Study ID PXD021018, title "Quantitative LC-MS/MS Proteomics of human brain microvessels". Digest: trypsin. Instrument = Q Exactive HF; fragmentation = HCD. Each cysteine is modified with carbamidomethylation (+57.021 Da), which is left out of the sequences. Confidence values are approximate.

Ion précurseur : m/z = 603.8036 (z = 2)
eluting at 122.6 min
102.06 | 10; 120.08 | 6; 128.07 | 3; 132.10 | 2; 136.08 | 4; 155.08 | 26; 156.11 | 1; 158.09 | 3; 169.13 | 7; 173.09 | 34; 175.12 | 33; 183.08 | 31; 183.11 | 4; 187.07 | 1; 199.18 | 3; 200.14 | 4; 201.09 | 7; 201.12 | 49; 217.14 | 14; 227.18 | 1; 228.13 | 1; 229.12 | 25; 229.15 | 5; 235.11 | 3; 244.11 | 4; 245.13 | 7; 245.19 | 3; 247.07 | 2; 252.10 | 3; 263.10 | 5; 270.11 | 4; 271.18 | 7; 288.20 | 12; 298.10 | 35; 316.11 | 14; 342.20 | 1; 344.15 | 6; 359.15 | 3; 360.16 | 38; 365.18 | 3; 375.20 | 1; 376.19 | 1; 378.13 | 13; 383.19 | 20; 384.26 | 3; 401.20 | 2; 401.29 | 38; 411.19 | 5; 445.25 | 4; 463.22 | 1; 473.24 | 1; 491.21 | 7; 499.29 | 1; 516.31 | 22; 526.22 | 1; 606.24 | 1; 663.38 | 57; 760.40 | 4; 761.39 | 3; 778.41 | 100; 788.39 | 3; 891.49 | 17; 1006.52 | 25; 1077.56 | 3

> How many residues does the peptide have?
Length: 10 residues.

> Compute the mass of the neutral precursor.
1205.593 Da [(m/z − 1.00728) × 2].

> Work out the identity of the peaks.
175.12: y1 +R
288.20: y2 +I
401.29: y3 +I
516.31: y4 +D
663.38: y5 +F
778.41: y6 +D
891.49: y7 +I
1006.52: y8 +D
1077.56: y9 +A
201.09: b2 +EA
316.11: b3 +D
158.09: y1-NH3
271.18: y2-NH3
384.26: y3-NH3
499.29: y4-NH3
760.40: y6-H2O
761.39: y6-NH3
183.08: b2-H2O
298.10: b3-H2O
411.19: b4-H2O
526.22: b5-H2O
102.06: a1
173.09: a2
187.07: int AD
199.18: int II-CO
201.12: int DI-CO
227.18: int II
229.12: int DI
235.11: int DF-CO
263.10: int DF
342.20: int DII
344.15: int DID
376.19: int IDF
378.13: int DFD
491.21: int DIDF
120.08: F immonium

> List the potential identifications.
EADIDFDIIR (0.99)

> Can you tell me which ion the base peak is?
The peak at m/z 778.41 belongs to y6, i.e. the last 6 residues (DFDIIR), charge 1+.